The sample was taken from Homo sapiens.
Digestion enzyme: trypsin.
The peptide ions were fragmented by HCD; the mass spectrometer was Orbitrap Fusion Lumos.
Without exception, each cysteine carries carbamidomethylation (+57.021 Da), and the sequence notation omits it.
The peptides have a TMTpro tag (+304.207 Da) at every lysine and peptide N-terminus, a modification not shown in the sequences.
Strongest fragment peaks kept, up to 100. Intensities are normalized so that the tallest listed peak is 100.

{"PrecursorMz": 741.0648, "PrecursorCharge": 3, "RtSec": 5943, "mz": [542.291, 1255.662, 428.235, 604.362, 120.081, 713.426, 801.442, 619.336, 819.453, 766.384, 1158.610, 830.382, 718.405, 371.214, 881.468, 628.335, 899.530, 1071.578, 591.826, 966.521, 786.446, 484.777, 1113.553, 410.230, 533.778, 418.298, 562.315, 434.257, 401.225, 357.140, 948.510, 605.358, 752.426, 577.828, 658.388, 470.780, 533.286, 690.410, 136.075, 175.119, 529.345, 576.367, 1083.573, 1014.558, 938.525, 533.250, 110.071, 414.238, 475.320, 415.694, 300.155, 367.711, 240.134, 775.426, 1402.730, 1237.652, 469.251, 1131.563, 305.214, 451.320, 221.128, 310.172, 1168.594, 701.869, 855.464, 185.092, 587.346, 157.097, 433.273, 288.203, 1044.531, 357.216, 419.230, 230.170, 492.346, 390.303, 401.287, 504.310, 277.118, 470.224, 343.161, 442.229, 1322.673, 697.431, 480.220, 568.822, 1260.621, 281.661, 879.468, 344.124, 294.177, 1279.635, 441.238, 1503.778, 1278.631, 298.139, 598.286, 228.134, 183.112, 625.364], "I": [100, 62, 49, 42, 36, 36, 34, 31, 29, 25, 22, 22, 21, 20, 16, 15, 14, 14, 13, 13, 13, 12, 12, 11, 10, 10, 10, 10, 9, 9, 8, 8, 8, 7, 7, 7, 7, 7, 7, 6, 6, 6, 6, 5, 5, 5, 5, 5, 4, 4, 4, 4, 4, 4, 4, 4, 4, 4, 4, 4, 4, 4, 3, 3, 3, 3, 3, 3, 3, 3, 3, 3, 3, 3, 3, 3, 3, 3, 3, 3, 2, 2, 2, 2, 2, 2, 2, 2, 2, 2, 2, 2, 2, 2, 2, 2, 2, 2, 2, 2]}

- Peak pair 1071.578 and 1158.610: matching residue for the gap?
  The distance between the peaks is 87.032, which fits the residue mass of serine (S), 87.032.

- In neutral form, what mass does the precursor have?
  2220.173 Da = 3 × (m/z − 1.00728).

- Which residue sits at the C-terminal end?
  Arginine (R)

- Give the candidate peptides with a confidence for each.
  1. EQGVTFPSGDIQEQLIR (prob. 0.99)

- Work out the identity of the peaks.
  1255.662: y11; 120.081: imm(F); 801.442: b5-H2O; 619.336: b3; 819.453: b5; 1158.610: y10; 718.405: b4; 628.335: y11²⁺; 899.530: y7; 1071.578: y9; 966.521: b6; 786.446: y6; 562.315: b2; 434.257: b1; 357.140: int PSGD; 948.510: b6-H2O; 658.388: y5; 690.410: a4; 175.119: y1; 529.345: y4; 1014.558: y8; 938.525: a6; 1402.730: y12; 1237.652: y11-H2O; 305.214: intact tag; 701.869: y12²⁺; 288.203: y2; 401.287: y3; 470.224: int PSGDI; 1503.778: y13; 598.286: int PSGDIQ

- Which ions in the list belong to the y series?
  y1, y2, y3, y4, y5, y6, y7, y8, y9, y10, y11, y12 and y13.

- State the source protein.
  Fatty acid synthase (FASN, P49327), residues 258 to 274.

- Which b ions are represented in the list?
  b1, b2, b3, b4, b5 and b6.

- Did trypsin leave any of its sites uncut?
  Zero missed sites.